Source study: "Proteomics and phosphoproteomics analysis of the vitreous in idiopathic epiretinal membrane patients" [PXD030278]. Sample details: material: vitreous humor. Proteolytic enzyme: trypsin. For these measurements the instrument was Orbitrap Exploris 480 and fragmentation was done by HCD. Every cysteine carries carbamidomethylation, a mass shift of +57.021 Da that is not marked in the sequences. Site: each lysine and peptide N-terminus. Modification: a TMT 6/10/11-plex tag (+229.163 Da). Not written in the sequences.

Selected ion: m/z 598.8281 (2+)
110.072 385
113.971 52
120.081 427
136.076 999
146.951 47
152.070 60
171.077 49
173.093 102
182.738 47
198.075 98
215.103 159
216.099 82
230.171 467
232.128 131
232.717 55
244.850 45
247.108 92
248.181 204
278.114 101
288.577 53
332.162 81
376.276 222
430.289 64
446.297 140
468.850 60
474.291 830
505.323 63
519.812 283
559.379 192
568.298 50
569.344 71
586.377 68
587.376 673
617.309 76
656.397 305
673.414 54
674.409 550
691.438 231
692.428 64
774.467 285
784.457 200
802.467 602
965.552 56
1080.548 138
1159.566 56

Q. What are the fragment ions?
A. [(120.081, "imm(F)"), (136.076, "imm(Y)"), (215.103, "y2-NH3"), (216.099, "internal-SQ"), (230.171, "whole tag"), (232.128, "y2"), (278.114, "internal-YN"), (446.297, "a2"), (474.291, "b2"), (559.379, "a3"), (587.376, "b3"), (656.397, "b4-H2O"), (674.409, "b4"), (774.467, "a5"), (784.457, "b5-H2O"), (802.467, "b5")]

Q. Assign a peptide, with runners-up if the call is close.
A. PFISQYNV (prob. 98%)